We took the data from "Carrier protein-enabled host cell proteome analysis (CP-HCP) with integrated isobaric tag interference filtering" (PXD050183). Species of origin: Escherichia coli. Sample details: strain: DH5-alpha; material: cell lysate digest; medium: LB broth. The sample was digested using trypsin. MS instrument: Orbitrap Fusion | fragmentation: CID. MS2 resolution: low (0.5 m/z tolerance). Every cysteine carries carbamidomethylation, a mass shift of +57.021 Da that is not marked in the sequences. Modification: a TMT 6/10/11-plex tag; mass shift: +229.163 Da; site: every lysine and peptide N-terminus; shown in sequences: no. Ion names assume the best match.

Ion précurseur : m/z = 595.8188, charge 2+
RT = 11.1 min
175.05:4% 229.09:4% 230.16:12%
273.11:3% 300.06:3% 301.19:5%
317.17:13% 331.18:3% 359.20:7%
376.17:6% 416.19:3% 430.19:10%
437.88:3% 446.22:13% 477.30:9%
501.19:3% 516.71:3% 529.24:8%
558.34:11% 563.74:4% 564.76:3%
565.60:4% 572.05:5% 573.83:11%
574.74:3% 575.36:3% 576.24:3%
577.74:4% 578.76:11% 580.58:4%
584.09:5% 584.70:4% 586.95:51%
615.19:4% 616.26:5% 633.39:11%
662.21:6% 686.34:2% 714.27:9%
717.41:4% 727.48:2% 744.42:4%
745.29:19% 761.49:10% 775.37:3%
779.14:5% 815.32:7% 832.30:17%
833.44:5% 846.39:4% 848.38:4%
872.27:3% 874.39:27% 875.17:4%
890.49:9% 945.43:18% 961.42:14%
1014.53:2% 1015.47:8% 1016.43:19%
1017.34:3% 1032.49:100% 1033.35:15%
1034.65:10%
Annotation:
175.05,y1
229.09,y2-17
300.06,y3-17
317.17,y3
331.18,a1
359.20,b1
416.19,b2
446.22,y4
501.19,a3
529.24,b3
575.36,y5
586.95,parent-18^2
616.26,b4
662.21,y6
745.29,b5
775.37,y7
815.32,y8-17
832.30,y8
833.44,y8 iso1
846.39,a6
874.39,b6
945.43,b7
1016.43,b8
1017.34,b8 iso1
Candidate: EGLSEEAAR
Estimated confidence: 99%
Other possibilities: none found
Modified residues: only the fixed ones | Formula: C46[13C]4H84N13[15N]O19 | Mass error: +7.4 ppm | Backbone bonds with an ion: 8 of 8 | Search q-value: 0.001 | Protein match: NAD-dependent malic enzyme (maeA, Q8XAS9) | Residues the ladder does not order: none